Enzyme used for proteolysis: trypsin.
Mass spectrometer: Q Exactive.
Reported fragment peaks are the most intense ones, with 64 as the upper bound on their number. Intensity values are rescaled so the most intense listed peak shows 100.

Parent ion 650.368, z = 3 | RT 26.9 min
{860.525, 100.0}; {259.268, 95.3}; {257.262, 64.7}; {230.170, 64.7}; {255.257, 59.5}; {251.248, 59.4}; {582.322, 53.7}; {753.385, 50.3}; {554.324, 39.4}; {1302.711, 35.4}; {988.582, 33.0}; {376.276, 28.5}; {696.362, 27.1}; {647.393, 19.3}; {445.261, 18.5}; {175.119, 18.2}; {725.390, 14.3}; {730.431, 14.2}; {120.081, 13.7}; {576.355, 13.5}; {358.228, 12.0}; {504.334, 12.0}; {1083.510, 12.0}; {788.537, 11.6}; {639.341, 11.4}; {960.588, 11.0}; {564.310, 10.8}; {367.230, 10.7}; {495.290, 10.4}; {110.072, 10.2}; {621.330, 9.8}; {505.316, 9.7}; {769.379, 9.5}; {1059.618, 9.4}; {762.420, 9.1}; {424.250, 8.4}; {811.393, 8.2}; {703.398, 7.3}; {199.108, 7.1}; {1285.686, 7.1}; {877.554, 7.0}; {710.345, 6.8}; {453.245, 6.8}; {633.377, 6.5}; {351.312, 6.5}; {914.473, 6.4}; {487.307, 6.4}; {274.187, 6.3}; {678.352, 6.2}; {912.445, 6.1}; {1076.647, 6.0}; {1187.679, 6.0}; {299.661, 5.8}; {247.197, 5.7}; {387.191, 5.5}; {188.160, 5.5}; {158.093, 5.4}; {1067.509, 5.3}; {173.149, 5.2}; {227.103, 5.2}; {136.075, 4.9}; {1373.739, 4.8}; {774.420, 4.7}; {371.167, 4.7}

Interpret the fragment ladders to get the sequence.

The precursor's neutral mass is 1948.082 Da, given m/z 650.368 and charge 3+.

With water plus a proton (19.018) as the starting point, the y ladder from the C-terminus reads:
y1 376.276: +357.258 = K(+229.16)
y2 505.316: +129.040 = E
y3 576.355: +71.039 = A
y4 647.393: +71.038 = A
y5 762.420: +115.027 = D
Last y ion to whole peptide (MH+): 1186.67 = unidentified residues

We read the b series from the N-terminus, starting from a proton (1.007):
b 860.525: +859.518 = unidentified residues
b 988.582: +128.057 = Q
b 1059.618: +71.036 = A
b 1187.679: +128.061 = Q
b 1302.711: +115.032 = D
b 1373.739: +71.028 = A
Whole peptide (MH+, less water) minus the last b ion: 557.34 = unidentified residues

These singly charged ions give only part of the sequence: [859.518 Da]QAQDAAEK[TMT6plex].

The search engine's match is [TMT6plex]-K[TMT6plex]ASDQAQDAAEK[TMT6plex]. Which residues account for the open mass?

- [TMT6plex]-K[TMT6plex]ASD: calculated 859.517, observed 859.518
The whole peptide comes to 1948.083 Da, against 1948.082 measured.

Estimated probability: 0.99
Peak identities:
  230.170 whole tag
  376.276 y1
  487.307 y2-H2O
  505.316 y2
  576.355 y3
  647.393 y4
  762.420 y5
  860.525 b4
  960.588 a5
  988.582 b5
  1059.618 b6
  1187.679 b7
  1285.686 b8-NH3
  1302.711 b8
  1373.739 b9